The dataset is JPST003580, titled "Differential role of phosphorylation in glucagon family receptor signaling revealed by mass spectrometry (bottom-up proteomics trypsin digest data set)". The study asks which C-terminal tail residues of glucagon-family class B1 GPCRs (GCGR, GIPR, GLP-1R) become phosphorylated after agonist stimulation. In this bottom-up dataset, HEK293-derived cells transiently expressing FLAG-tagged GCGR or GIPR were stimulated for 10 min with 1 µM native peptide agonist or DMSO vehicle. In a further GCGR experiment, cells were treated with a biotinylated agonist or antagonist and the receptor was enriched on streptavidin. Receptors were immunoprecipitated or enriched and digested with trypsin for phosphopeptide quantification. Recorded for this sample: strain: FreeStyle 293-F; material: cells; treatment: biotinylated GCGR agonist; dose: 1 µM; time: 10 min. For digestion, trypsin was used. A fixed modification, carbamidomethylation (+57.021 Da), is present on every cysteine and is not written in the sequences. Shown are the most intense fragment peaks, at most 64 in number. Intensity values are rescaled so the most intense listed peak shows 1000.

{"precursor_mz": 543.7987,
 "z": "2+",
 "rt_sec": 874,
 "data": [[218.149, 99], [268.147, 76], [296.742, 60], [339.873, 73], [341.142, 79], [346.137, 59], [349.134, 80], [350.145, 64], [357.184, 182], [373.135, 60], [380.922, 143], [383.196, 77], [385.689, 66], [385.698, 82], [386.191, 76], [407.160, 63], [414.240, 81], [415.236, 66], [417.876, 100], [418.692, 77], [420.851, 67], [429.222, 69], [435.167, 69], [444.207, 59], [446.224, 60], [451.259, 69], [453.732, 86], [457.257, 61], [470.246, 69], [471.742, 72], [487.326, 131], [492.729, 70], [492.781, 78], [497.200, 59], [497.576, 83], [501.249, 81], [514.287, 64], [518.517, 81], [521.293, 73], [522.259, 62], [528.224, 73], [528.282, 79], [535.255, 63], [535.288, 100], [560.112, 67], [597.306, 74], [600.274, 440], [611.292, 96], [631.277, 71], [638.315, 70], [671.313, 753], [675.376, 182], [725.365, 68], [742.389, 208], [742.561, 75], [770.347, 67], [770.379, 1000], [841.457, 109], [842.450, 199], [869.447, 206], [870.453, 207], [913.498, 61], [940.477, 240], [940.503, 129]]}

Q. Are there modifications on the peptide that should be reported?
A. No, nothing to report.

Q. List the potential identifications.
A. RAEAGDAVVAK
Confidence: 0.99

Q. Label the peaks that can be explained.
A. 218.15 [y2+]; 357.18 [b3+]; 373.14 [internal EAGD]; 385.69 [b8++]; 487.33 [y5+]; 535.29 [prec-NH3++]; 600.27 [b6+]; 671.31 [b7+]; 742.39 [a8+]; 770.38 [b8+]; 841.46 [y9-H2O+]; 869.45 [b9+]; 870.45 [b9+ isotope]; 940.48 [b10+]